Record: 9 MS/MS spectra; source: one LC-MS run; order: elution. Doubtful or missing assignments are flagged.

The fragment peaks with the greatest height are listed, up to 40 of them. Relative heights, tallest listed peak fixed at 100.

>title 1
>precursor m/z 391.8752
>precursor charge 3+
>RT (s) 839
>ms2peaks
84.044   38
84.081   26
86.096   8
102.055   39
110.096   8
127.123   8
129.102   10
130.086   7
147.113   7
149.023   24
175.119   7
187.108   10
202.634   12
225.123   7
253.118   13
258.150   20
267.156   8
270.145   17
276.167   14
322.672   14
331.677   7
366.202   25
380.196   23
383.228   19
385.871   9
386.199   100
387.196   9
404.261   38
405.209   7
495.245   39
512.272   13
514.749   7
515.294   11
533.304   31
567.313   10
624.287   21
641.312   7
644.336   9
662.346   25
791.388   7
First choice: [Delta:H(2)C(2)]-KDLEEETRK
Estimated confidence: 90%
Stretches of unproven order: K1-D2, T7-R8
Marked peaks:
* 84.04 = E-H2O immonium
* 84.08 = K-NH3 immonium
* 86.10 = L/I immonium
* 102.06 = E immonium
* 127.12 = a1
* 129.10 = y1-H2O
* 130.09 = y1-NH3
* 147.11 = y1
* 202.63 = y3++
* 253.12 = b2-NH3
* 258.15 = y4-H2O++
* 267.16 = y4++
* 270.15 = b2
* 322.67 = y5-H2O++
* 331.68 = y5++
* 366.20 = b3-NH3
* 383.23 = b3
* 385.87 = p-H2O+++
* 386.20 = p-NH3+++
* 387.20 = y6-H2O++
* 404.26 = y3
* 495.25 = b4-NH3
* 512.27 = b4
* 515.29 = y4-H2O
* 533.30 = y4
* 624.29 = b5-NH3
* 641.31 = b5
* 644.34 = y5-H2O
* 662.35 = y5
* 791.39 = y6

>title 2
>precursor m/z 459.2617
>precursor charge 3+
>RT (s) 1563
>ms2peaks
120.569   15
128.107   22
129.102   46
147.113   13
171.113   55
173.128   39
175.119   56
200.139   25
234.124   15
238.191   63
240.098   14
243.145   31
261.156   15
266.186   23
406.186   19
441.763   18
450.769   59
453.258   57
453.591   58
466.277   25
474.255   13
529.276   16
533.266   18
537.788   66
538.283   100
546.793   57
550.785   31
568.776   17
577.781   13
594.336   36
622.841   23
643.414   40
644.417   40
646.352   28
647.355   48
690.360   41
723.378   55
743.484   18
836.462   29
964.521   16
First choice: [Acetyl]-IKQQIEQYKR
Estimated confidence: 70%
Lower-ranked matches: IK[Acetyl]QQIEQYKR 15%; other 15%
These differ only in where the modification sits.
Marked peaks (top candidate):
* 128.11 = a1
* 175.12 = y1
* 266.19 = b2-H2O
* 453.26 = p-H2O+++
* 453.59 = p-H2O+++ isotope
* 466.28 = y3
* 474.26 = y7-NH3++
* 537.79 = y8-H2O++
* 538.28 = y8-NH3++
* 546.79 = y8++
* 594.34 = y4
* 723.38 = y5
* 836.46 = y6
* 964.52 = y7

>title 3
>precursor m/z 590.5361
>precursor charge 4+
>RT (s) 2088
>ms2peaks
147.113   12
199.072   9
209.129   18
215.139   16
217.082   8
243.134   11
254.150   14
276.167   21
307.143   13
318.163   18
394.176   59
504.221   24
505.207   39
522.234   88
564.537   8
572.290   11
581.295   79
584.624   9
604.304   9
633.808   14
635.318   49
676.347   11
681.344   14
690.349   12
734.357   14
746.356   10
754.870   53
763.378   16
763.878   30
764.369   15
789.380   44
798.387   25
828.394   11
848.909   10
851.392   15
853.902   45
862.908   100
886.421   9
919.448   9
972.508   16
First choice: GTIANDKGEH[Carbamidomethyl]VSIESEIQSC[Carbamidomethyl]K
Estimated confidence: 45%
Lower-ranked matches: GTIANDK[Carbamidomethyl]GEHVSIESEIQSC[Carbamidomethyl]K 10%; GTIANDKGE[Carbamidomethyl]HVSIESEIQSC[Carbamidomethyl]K 5%; GTIAND[Carbamidomethyl]KGEHVSIESEIQSC[Carbamidomethyl]K 5%; other 35%
These differ only in where the modification sits.
Marked peaks (top candidate):
* 147.11 = y1
* 199.07 = internal ES-H2O
* 215.14 = internal TI
* 217.08 = internal ES
* 243.13 = internal IE
* 254.15 = b3-H2O
* 307.14 = y2
* 318.16 = y5++
* 394.18 = y3
* 504.22 = y4-H2O
* 505.21 = y4-NH3
* 522.23 = y4
* 633.81 = b12++
* 635.32 = y5
* 681.34 = b13-H2O++
* 690.35 = b13++
* 734.36 = y19+++
* 746.36 = y6-H2O
* 754.87 = b14++
* 789.38 = b15-H2O++
* 798.39 = b15++
* 851.39 = y7
* 853.90 = b16-H2O++
* 862.91 = b16++
* 886.42 = b9
* 919.45 = b17++

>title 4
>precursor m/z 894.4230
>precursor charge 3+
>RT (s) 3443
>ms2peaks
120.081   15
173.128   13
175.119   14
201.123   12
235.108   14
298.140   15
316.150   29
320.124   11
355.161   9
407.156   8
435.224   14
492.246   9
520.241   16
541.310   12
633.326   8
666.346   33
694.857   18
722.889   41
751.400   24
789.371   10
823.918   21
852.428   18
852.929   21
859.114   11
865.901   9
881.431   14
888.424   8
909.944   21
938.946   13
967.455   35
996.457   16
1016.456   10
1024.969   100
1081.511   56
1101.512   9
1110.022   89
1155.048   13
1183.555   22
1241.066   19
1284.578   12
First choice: LSDFGLDD[Carbamidomethyl]DSDLPEFNRFPPATR
Estimated confidence: 15%
Lower-ranked matches: LSDFGLD[Carbamidomethyl]DDSDLPEFNRFPPATR 15%; LSDFGLDDDSD[Carbamidomethyl]LPEFNRFPPATR 15%; LSDFGLDDD[Carbamidomethyl]SDLPEFNRFPPATR 15%; other 40%
These differ only in where the modification sits.
Marked peaks (top candidate):
* 120.08 = F immonium
* 173.13 = a2
* 175.12 = y1
* 201.12 = b2
* 298.14 = b3-H2O
* 316.15 = b3
* 320.12 = internal DFG
* 407.16 = internal SDFG
* 492.25 = a5
* 520.24 = b5
* 541.31 = y5
* 633.33 = b6
* 666.35 = y11++
* 722.89 = y12++
* 789.37 = y20+++
* 823.92 = y14++
* 881.43 = y15++
* 888.42 = p-H2O+++
* 967.46 = y16++
* 1016.46 = y17-NH3++
* 1024.97 = y17++
* 1081.51 = y18++
* 1101.51 = y19-NH3++
* 1110.02 = y19++
* 1183.56 = y20++
* 1241.07 = y21++
* 1284.58 = y22++

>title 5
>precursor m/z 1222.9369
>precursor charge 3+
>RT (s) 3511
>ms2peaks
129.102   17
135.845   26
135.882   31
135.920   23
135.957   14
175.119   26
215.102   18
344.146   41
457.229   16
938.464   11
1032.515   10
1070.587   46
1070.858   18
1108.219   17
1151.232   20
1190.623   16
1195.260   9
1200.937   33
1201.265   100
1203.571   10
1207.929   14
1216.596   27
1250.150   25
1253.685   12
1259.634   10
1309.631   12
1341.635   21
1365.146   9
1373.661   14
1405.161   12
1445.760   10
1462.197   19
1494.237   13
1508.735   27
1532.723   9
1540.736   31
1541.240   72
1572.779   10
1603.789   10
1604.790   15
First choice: VDELKGTLQTM[Oxidation]MAENIRDNTELNAVTTELQDR isolated at M+2
Estimated confidence: 45%
Lower-ranked matches: VDELKGTLQTMM[Oxidation]AENIRDNTELNAVTTELQDR isolated at M+2 40%
These differ only in where the modification sits.
Marked peaks (top candidate):
* 175.12 = y1
* 215.10 = b2
* 344.15 = b3
* 457.23 = b4
* 1200.94 = p-CH4SO+++
* 1201.27 = p-CH4SO+++ isotope
* 1203.57 = b21++
* 1216.60 = p-NH3+++
* 1405.16 = y24++
* 1494.24 = b27-H2O++
* 1508.74 = y27-CH4SO++
* 1540.74 = y27++
* 1541.24 = y27++ isotope
* 1572.78 = y28-CH4SO++
* 1603.79 = y14
* 1604.79 = y28++

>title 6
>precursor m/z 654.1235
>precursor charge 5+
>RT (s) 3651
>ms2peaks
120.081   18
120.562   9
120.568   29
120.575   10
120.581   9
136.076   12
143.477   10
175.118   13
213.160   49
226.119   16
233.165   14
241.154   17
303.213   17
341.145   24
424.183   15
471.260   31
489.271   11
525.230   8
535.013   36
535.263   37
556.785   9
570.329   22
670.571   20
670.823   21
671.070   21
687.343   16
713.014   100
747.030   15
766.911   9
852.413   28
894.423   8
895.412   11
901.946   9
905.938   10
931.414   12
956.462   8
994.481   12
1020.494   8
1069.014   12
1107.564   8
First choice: [Delta:H(2)C(2)]-TIFTVPQDTTPGATSNDLHHLVSVMC[Carbamidomethyl]DKR
Estimated confidence: 35%
Lower-ranked matches: other 65%
Marked peaks:
* 120.08 = F immonium
* 175.12 = y1
* 213.16 = a2
* 226.12 = internal PQ
* 241.15 = b2
* 303.21 = y2
* 341.15 = internal PQD
* 471.26 = b4-H2O
* 489.27 = b4
* 570.33 = b5-H2O
* 713.01 = y19+++
* 895.41 = y7
* 905.94 = y15++
* 956.46 = y16++
* 994.48 = y8
* 1020.49 = y18++
* 1069.01 = y19++
* 1107.56 = y9

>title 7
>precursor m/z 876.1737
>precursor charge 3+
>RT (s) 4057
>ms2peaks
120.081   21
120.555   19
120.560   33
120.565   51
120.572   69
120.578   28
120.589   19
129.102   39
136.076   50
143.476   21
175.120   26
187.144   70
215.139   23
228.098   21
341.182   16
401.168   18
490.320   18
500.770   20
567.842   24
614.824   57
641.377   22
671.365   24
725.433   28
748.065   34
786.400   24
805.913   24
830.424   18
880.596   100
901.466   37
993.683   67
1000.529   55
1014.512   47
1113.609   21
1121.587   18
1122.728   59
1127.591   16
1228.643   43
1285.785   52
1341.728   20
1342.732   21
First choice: no reliable match

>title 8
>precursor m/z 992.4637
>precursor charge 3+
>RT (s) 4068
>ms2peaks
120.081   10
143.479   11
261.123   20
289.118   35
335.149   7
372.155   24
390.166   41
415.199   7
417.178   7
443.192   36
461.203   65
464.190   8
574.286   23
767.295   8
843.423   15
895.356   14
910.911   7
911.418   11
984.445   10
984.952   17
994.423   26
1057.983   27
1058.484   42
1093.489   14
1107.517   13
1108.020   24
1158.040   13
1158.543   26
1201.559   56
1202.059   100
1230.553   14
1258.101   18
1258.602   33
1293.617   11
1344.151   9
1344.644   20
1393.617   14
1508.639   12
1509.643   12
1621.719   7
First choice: [Delta:H(2)C(2)]-FDTAISTVFFAQLDYHVVQTSDEC[Carbamidomethyl]R
Estimated confidence: 90%
Stretches of unproven order: F1-D2, A11-Q12, T20-D22, C24-R25
Marked peaks:
* 120.08 = F immonium
* 261.12 = a2
* 289.12 = b2
* 335.15 = y2
* 372.16 = b3-H2O
* 390.17 = b3
* 443.19 = b4-H2O
* 461.20 = b4
* 464.19 = y3
* 574.29 = b5
* 767.30 = y6
* 843.42 = b8-H2O
* 895.36 = y7
* 910.91 = y15++
* 911.42 = y15++ isotope
* 984.45 = y16++
* 984.95 = y16++ isotope
* 994.42 = y8
* 1057.98 = y17++
* 1058.48 = y17++ isotope
* 1093.49 = y9
* 1107.52 = y18++
* 1108.02 = y18++ isotope
* 1158.04 = y19++
* 1158.54 = y19++ isotope
* 1201.56 = y20++
* 1202.06 = y20++ isotope
* 1230.55 = y10
* 1258.10 = y21++
* 1258.60 = y21++ isotope
* 1293.62 = y22++
* 1344.15 = y23++
* 1344.64 = y23++ isotope
* 1393.62 = y11
* 1508.64 = y12
* 1509.64 = y12 isotope
* 1621.72 = y13

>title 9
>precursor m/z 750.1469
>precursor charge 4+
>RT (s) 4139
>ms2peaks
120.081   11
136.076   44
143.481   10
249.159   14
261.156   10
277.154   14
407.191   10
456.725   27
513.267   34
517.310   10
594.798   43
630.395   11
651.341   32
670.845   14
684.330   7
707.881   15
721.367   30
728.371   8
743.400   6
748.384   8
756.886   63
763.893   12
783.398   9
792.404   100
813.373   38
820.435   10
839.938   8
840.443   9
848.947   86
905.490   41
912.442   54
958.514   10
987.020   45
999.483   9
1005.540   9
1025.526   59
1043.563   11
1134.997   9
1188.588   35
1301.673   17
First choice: DRPSVEEVIYLLAATELVH[Carbamidomethyl]VDSDKNK
Estimated confidence: 15%
Lower-ranked matches: DRPSVEEVIYLLAATELVHVDSDK[Carbamidomethyl]NK 15%; DRPSVEEVIYLLAATELVHVDSD[Carbamidomethyl]KNK 5%; DRPSVEEVIYLLAATELVHVD[Carbamidomethyl]SDKNK 5%; other 60%
These differ only in where the modification sits.
Marked peaks (top candidate):
* 136.08 = Y immonium
* 249.16 = internal IY-CO
* 261.16 = y2
* 277.15 = internal IY
* 407.19 = b7++
* 456.73 = b8++
* 513.27 = b9++
* 594.80 = b10++
* 651.34 = b11++
* 670.85 = y11++
* 684.33 = b6
* 707.88 = b12++
* 721.37 = y12++
* 743.40 = b13++
* 756.89 = y13++
* 783.40 = y14-H2O++
* 792.40 = y14++
* 813.37 = b7
* 820.44 = b15-H2O++
* 839.94 = y15-H2O++
* 840.44 = y15-H2O++ isotope
* 848.95 = y15++
* 905.49 = y16++
* 912.44 = b8
* 987.02 = y17++
* 999.48 = y8
* 1025.53 = b9
* 1043.56 = y18++
* 1188.59 = b10
* 1301.67 = b11

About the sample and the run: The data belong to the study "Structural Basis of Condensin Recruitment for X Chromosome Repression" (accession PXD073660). Sample source (organism): Caenorhabditis elegans. Recombinant proteins cross-linked with 0.5 mM BS3, cross-linked bands excised from SDS-PAGE, in-gel trypsin digest; Vanquish Neo with 50 cm µPAC Neo column, 60 min gradient; Orbitrap Ascend DDA, stepped HCD. Recorded for this sample: treatment: BS3 cross-linking; dose: 0.5 mM BS3; extract: in-gel trypsin digest of cross-linked bands. Digestion protease: trypsin. Spectrometer: Orbitrap Ascend.